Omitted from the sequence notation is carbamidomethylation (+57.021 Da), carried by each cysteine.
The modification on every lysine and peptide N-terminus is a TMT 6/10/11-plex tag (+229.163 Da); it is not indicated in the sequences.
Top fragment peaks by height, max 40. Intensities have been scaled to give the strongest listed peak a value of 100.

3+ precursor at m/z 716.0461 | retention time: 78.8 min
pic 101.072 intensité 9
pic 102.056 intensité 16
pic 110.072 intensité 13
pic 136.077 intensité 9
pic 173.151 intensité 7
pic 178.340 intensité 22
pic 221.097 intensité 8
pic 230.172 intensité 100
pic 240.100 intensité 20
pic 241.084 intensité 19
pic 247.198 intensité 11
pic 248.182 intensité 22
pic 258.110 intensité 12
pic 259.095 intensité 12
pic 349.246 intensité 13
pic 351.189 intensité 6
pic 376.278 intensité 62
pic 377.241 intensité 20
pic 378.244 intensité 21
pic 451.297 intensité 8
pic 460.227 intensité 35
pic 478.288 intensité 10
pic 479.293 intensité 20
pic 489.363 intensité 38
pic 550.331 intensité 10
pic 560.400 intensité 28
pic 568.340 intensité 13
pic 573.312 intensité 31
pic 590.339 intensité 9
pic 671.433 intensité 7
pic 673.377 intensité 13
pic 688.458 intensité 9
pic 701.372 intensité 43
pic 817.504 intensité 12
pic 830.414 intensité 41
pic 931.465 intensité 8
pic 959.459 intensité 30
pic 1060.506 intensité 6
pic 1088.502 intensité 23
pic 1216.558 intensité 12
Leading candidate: DDLQEEEQIEQAIK [90%] or DDLQEEEQLEQAIK [5%]
Leucine and isoleucine cannot be told apart here.
Modified residues: only the fixed ones
Molecular formula: C86[13C]8H154N20[15N]2O34
Calculated mass: 2145.1207 Da
Precursor error: -2.0 ppm
Share of listed intensity explained: 73%
Neutral mass: 2145.116 Da
Peptide ends: one end was not made by the enzyme
Residues the ladder does not order: D1-D2
Annotation for the first candidate:
376.278 y1
489.363 y2
560.400 y3
688.458 y4
817.504 y5
460.227 b2
573.312 b3
701.372 b4
830.414 b5
959.459 b6
1088.502 b7
1216.558 b8
671.433 y4-NH3
673.377 a4
931.465 a6
1060.506 a7
240.100 int QE-H2O
241.084 int EE-H2O
258.110 int QE
259.095 int EE
101.072 imm. Q
102.056 imm. E
230.172 cleaved tag

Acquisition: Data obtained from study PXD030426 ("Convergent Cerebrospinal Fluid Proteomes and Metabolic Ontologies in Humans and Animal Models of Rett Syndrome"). Species listed for the study: Homo sapiens and Rattus norvegicus. The sample was digested using trypsin. For these measurements the instrument was Orbitrap Fusion Lumos and fragmentation was done by HCD.